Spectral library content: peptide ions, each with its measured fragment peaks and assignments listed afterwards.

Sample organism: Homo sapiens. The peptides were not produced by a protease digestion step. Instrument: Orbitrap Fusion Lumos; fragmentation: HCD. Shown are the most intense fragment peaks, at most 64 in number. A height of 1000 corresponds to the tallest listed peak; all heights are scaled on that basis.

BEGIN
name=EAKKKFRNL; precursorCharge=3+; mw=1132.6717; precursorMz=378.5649
    m/z (Th)       Height   assignment
     110.071          233
     120.081          670        Imm-F
     129.102         1000
     132.102          137           y1
     136.076           79
     155.082          111
     183.076           46       b2-H2O
     189.087           57
     199.181           56
     201.123          117
     213.087           61
     219.134           58
     219.149           72
     229.118           48       y2-NH3
     257.197           69
     268.824           83
     275.125           54
     284.184          109   b5-H2O(2+)
     287.150           47
     296.851           64
     305.530           50
     319.839          137
     323.516           49
     325.514           53
     325.690           51
     328.863           50
     329.170           50
     329.191          233
     334.866          441
     339.209           62       y5(2+)
     357.227          145
     366.886          109
     372.561          569    p-H2O(3+)
     372.868           51
     380.223          284
     385.215          120
     394.219          268
     402.245          106           y3
     402.733           73
     421.260           48
     436.231          138
     439.269           50       b4-H2O
     444.775           84       b7(2+)
     453.260           48
     458.249           71
     458.741          136
     467.305           78       y7(2+)
     471.258           47
     479.255           59
     484.779           57
     487.282           47
     492.792           78   b8-H2O(2+)
     493.286          165   b8-NH3(2+)
     501.798          255       b8(2+)
     502.260           51
     513.315           45
     549.315          459           y4
     559.307           57
     564.324           77
     622.379           50
     632.847           46
     650.375           66
     677.410          176           y5
     805.503           86           y6
END
How sure: firm

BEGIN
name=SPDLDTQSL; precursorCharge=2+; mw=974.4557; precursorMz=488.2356
    m/z (Th)       Height   assignment
     110.071          154
     120.081         1000
     129.102          455
     132.102          587           y1
     133.086           91
     136.076          295
     157.097           84           a2
     173.129          142
     176.107          206
     178.217           94
     181.097           83
     183.149          136
     185.092           92           b2
     186.112           85
     199.181          201
     201.123          219       y2-H2O
     213.087           98
     219.134          354           y2
     221.129          397
     223.155           76
     229.118           83
     233.164          104
     240.134          118
     244.093          136
     245.150           82
     249.124          296
     251.150           95
     300.119          135           b3
     302.197           80
     346.140           74
     372.153          103
     413.202          122           b4
     417.229          104
     424.177           85
     428.284           72
     432.240           74
     438.243          124
     441.198          124 internal PDLD
     473.201           89
     492.210           92
     509.237           82
     528.230          234           b5
     595.320          132
     599.311          100
     602.253          170
     603.248           78
     611.264          104       b6-H2O
     613.331           85
     620.267          200
     629.278           89           b6
     631.359          101
     646.304          109
     696.367          124
     714.377          119
     728.357          112
     748.362          126
     757.338           91           b7
     764.440           85
     778.430          150
     826.363           81       b8-H2O
     827.463           98
     828.462          101
     843.437          170
     861.447          374
END
How sure: firm

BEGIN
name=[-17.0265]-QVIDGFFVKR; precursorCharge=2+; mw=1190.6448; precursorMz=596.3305
    m/z (Th)       Height   assignment
     110.071          119
     112.777           40
     115.086           54
     116.972           43
     119.450           43
     120.081          498        Imm-F
     121.886           49
     129.102          283
     132.102           83
     132.772           55
     133.065          178
     133.321           44
     136.076          289
     139.425           58
     141.242           52
     141.906           49
     147.807           56
     163.659           72
     166.086          223
     171.076           69
     175.119          281           y1
     178.215          175
     183.113          159           a2
     184.073          180
     185.165          139
     187.144          114
     200.140           72
     201.123          170 internal ID-CO
     205.098           69  internal GF
     211.108           69           b2
     215.139           80
     216.123           91
     226.219           67
     229.118          265  internal ID
     240.298           75
     264.007          104
     286.140          142 internal IDG
     296.196           90           a3
     303.213          155           y2
     369.063          108
     377.224          582       y6(2+)
     402.282          229           y3
     419.206           93
     434.737          484       y7(2+)
     439.219          117           b4
     445.636          132
     445.971           90
     455.227          190
     482.273          102   y8-H2O(2+)
     491.280          408       y8(2+)
     496.240          299           b5
     549.351          569           y4
     578.429          270
     587.323          101    p-H2O(2+)
     587.826          130  p-H2O(2+)+i
     615.314           93           a6
     643.305          122           b6
     696.420          195           y5
     753.441          693           y6
     868.469         1000           y7
     917.479           81
     981.557          146           y8
    1053.048           81
END
How sure: firm